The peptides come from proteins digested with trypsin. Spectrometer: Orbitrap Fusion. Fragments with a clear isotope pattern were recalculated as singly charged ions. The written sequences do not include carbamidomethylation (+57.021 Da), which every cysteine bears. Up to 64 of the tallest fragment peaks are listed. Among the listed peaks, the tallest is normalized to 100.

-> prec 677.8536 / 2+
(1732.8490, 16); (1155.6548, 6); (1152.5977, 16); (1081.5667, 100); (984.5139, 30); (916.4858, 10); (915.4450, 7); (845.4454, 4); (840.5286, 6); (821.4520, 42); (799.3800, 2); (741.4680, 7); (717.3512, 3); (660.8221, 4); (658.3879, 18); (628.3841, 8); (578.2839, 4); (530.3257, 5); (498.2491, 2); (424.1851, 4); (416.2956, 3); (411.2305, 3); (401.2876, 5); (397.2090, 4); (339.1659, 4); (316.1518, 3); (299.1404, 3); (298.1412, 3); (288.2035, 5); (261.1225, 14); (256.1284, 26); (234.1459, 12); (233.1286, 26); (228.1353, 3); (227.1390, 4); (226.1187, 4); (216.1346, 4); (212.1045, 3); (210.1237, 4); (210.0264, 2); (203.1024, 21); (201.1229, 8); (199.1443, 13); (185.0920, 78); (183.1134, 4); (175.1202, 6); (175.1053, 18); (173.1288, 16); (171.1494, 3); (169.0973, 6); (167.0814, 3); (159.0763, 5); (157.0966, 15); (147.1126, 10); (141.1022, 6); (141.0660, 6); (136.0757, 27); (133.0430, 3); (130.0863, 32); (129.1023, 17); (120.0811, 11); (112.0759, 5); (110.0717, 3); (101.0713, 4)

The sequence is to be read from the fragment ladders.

The precursor ion (m/z 677.8536, charge 2+) has a neutral mass of 1353.693 Da.

Stepping through the y ions from the C-terminus, beginning from water plus a proton (19.018):
y1 175.1202: +156.1024 = R
y2 288.2035: +113.0833 = L/I
y3 401.2876: +113.0841 = L/I
y4 530.3257: +129.0381 = E
y5 658.3879: +128.0622 = Q
y6 821.4520: +163.0641 = Y
y7 984.5139: +163.0619 = Y
y8 1081.5667: +97.0528 = P
y9 1152.5977: +71.0310 = A
Gap from the last y ion to MH+: 202.10 = a mass that would fit T + T

Result: [202.10 Da]APYYQELLR, incomplete where a mass is shown. L stands for leucine or isoleucine, which have the same mass.

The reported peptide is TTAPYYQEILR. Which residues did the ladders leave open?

202.10: TT, 202.095 by calculation
The whole peptide comes to 1353.693 Da, against 1353.693 measured.

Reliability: near certain
Ions assigned: 101.07 [immonium Q], 136.08 [immonium Y], 141.10 [internal AP-CO], 169.10 [internal AP], 175.11 [a2], 175.12 [y1], 185.09 [b2-H2O], 203.10 [b2], 233.13 [internal PY-CO], 256.13 [b3-H2O], 261.12 [internal PY], 288.20 [y2], 401.29 [y3], 411.23 [y6++], 424.19 [internal PYY], 530.33 [y4], 658.39 [y5], 821.45 [y6], 984.51 [y7], 1081.57 [y8], 1152.60 [y9]